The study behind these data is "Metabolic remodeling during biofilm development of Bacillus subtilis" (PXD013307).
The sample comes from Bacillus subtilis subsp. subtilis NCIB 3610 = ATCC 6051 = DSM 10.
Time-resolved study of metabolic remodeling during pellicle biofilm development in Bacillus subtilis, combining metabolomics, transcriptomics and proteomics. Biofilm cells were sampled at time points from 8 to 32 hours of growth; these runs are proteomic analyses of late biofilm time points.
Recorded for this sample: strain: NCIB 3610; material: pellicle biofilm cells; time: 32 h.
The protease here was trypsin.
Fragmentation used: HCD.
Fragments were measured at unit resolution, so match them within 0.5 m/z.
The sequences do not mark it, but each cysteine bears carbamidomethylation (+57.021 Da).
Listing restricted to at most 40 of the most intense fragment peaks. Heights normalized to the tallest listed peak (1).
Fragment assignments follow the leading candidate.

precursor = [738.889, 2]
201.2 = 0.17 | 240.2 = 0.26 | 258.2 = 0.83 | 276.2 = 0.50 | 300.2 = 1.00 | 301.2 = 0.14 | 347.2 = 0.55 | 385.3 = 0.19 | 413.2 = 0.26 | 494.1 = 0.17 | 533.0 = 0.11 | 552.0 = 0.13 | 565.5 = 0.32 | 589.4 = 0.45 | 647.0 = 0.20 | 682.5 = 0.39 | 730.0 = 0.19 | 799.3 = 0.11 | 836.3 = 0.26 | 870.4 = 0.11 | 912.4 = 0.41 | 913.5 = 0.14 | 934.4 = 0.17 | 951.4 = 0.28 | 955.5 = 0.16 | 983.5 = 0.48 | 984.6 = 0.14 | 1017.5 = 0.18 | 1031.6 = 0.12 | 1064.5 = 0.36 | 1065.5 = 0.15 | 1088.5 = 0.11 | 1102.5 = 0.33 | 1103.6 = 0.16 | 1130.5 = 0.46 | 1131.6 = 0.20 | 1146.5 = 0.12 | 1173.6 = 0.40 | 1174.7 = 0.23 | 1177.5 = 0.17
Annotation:
- y2 +EK, 276.2
- y3 +A, 347.2
- y4 +F, 494.1
- y7 +RDA, 836.3
- y8 +D, 951.4
- y9 +L, 1064.5
- y9²⁺, 533.0
- y10 +L, 1177.5
- y10²⁺, 589.4
- y11²⁺ +D, 647.0
- y12²⁺ +A, 682.5
- b3 +IAD, 300.2
- b4 +L, 413.2
- b8, 912.4
- b9 +A, 983.5
- b10 +F, 1130.5
- y8-NH3, 934.4
- a4, 385.3
- a9, 955.5
- precursor-H2O²⁺, 730.0
- b8+i, 913.5
- b9+i, 984.6
- y9+i, 1065.5
- b10+i, 1131.6
Peptide call: IADLLDRDAFAEK - almost certain, 99%
Share of listed intensity explained: 67% | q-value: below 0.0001 | Taxon: Bacillus subtilis | Precursor neutral mass: 1475.763 Da